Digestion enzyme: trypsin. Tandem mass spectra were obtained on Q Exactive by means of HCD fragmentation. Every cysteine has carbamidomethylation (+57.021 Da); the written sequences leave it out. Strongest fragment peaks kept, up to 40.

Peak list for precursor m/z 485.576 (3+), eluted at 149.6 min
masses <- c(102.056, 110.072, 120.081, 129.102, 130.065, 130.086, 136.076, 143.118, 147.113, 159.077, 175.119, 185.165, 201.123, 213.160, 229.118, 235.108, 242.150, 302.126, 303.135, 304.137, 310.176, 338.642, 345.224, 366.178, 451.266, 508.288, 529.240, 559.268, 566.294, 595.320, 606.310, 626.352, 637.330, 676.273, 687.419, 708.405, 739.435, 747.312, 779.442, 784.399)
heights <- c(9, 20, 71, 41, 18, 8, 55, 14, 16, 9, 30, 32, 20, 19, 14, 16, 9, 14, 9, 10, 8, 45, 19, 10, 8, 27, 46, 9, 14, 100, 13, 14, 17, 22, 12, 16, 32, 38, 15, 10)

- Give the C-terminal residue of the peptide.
  R, that is, arginine.

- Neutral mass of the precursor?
  Evaluating 3 × (m/z − 1.00728) gives 1453.706 Da.

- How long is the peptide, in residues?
  Number of residues: 12.

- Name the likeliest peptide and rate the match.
  1. HDLYM(ox)ALSYAVR: 0.99

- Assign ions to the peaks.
  110.072: Imm-H; 136.076: Imm-Y; 175.119: y1; 201.123: int(LS); 229.118: int(DL); 235.108: int(YA); 338.642: b5++; 345.224: y3; 366.178: b3; 508.288: y4; 529.240: b4; 595.320: y5; 676.273: b5; 708.405: y6; 747.312: b6; 779.442: y7

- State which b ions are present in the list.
  b3, b4, b5 and b6.

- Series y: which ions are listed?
  y1, y3, y4, y5, y6 and y7.